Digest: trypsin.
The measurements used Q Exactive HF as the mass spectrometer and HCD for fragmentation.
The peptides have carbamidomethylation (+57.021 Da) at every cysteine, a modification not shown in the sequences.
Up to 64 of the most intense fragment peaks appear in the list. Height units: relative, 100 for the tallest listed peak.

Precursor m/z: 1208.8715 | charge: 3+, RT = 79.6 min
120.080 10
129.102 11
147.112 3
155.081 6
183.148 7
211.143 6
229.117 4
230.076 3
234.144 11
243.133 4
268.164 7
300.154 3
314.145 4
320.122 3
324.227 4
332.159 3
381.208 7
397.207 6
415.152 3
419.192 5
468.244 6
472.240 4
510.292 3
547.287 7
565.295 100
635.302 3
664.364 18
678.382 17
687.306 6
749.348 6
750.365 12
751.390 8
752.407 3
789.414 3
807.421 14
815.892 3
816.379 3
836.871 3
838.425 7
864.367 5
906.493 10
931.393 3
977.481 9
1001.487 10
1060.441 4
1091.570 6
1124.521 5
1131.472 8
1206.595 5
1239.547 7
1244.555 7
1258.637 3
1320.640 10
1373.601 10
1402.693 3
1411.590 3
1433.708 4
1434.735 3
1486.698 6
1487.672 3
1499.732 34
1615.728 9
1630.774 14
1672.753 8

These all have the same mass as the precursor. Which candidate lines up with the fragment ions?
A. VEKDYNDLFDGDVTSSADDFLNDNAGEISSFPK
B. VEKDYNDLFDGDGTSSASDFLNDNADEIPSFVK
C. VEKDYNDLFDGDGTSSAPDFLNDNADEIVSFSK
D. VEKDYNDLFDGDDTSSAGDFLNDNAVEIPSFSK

The answer is D. Matched b and y fragment ions: 13 for A, 9 for B, 12 for C and 20 for D.

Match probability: 99%
Ions assigned:
m/z 147.112: y1 +K
m/z 234.144: y2 +S
m/z 381.208: y3 +F
m/z 468.244: y4 +S
m/z 565.295: y5 +P
m/z 678.382: y6 +I
m/z 807.421: y7 +E
m/z 906.493: y8 +V
m/z 1091.570: y10 +NA
m/z 1206.595: y11 +D
m/z 1320.640: y12 +N
m/z 1433.708: y13 +L
m/z 229.117: b2 +VE
m/z 472.240: b4 +KD
m/z 635.302: b5 +Y
m/z 749.348: b6 +N
m/z 864.367: b7 +D
m/z 1124.521: b9 +LF
m/z 1239.547: b10 +D
m/z 1411.590: b12 +GD
m/z 129.102: y1-H2O
m/z 547.287: y5-H2O
m/z 789.414: y7-H2O
m/z 183.148: IP-CO internal
m/z 211.143: IP internal
m/z 230.076: ND internal
m/z 243.133: EI internal
m/z 300.154: AVE internal
m/z 320.122: FDG internal
m/z 332.159: PSF internal
m/z 419.192: PSFS internal
m/z 120.080: Imm-F
Probably co-isolated: KLDDQSEDEALELEGPLIMPGSGSIYSSPGLYSK (3+), giving y3 397.207, y4 510.292, y6 664.364, y7 751.390, y8 838.425, b8 931.393, y9 1001.487, b9 1060.441, b10 1131.472, b11 1244.555, b12 1373.601, y15 1499.732, b14 1615.728, y16 1630.774, b15 1672.753